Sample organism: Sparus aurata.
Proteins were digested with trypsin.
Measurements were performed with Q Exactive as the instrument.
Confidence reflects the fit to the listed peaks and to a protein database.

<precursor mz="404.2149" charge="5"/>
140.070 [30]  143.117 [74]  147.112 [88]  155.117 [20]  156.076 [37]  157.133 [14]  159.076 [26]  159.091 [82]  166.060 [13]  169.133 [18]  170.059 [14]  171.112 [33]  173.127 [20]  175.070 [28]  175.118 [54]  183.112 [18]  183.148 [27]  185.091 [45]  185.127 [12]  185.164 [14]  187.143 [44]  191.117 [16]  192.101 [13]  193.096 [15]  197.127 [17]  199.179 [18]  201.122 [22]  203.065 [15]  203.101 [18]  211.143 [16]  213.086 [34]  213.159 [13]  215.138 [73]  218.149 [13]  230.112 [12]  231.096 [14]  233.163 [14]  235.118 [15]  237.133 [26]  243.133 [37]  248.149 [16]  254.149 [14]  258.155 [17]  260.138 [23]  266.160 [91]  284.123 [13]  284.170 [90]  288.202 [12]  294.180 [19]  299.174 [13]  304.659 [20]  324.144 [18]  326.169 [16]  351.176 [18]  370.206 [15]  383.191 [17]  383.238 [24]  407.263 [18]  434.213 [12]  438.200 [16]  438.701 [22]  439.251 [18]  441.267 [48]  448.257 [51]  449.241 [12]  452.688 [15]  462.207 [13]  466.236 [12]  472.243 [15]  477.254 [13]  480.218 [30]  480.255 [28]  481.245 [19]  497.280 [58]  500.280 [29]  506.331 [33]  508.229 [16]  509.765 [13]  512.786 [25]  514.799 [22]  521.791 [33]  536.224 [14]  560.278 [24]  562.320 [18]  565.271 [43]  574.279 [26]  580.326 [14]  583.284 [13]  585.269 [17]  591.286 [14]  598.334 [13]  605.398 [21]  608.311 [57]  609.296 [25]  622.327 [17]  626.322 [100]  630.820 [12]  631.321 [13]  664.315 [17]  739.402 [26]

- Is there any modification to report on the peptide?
  No modifications to list.

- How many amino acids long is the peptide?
  Residue count: 17.

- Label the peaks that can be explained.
  147.112 y1 +K
284.170 y2 +H
383.238 y3 +V
497.280 y4 +N
626.322 y5 +E
739.402 y6 +I
370.206 y6++
449.241 y8++ +GT
243.133 b2 +IE
266.160 y2-H2O
480.255 y4-NH3
608.311 y5-H2O
609.296 y5-NH3
304.659 y5-H2O++
326.169 b3-H2O
630.820 b11-H2O++
215.138 a2
351.176 internal-NVH
383.191 internal-PDLG
480.218 internal-ENVH
159.091 imm. W
631.321 b11-H2O++ 13C

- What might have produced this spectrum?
  IETWHKPDLGTIENVHK (secure, 99%)

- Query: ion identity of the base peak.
  The peak at m/z 626.322 is the ion y5, which here means the last 5 residues (ENVHK), charge 1+.

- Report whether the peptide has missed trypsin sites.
  Missed sites: 0.

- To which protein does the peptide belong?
  Phosphatidylinositol transfer protein beta isoform (LOC115582027, A0A671YA58), residues 111 to 127.